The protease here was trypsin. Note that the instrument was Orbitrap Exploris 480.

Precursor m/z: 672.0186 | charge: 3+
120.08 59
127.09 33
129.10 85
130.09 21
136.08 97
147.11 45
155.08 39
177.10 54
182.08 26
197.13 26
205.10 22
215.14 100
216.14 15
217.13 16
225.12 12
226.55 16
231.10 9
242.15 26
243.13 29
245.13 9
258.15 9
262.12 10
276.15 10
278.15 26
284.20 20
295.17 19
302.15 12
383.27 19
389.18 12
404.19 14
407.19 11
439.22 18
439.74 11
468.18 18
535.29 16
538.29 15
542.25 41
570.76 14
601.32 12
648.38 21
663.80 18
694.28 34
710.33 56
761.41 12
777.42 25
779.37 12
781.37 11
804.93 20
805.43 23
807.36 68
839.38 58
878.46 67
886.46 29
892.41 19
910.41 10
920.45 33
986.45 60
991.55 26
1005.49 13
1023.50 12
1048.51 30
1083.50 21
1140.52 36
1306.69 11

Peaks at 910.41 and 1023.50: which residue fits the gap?
The gap equals 113.09 and corresponds to leucine or isoleucine (L/I), which has a residue mass of 113.08.

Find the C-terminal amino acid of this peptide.
Lysine, K.

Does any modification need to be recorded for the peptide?
No, nothing to report.

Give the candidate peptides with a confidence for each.
ELYSSKDSLLTELKEMK
Posterior probability: 99%

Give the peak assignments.
215.14 a2; 136.08 immonium Y; 129.10 y1-H2O; 878.46 y7; 147.11 y1; 886.46 y15++; 243.13 b2; 278.15 y2; 991.55 y8; 777.42 y6; 805.43 y14++ isotope; 648.38 y5; 130.09 y1-NH3; 804.93 y14++; 892.41 b8-H2O; 535.29 y4; 1005.49 b9-H2O; 225.12 b2-H2O; 389.18 y3-H2O; 1023.50 b9; 761.41 y13++; 407.19 y3; 1306.69 y11; 439.74 y7++; 910.41 b8

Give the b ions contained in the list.
b2, b8 and b9.

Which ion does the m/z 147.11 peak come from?
The peak at m/z 147.11 is assigned to y1, which represents the last residue (K), charge 1+.

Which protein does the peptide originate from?
Rad50/SbcC-type AAA domain-containing protein (Ferpe_1043, H9UCA7), residues 622 to 638.

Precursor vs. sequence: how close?
The calculated m/z equals 672.0186; accordingly, the error equals 0.0 ppm.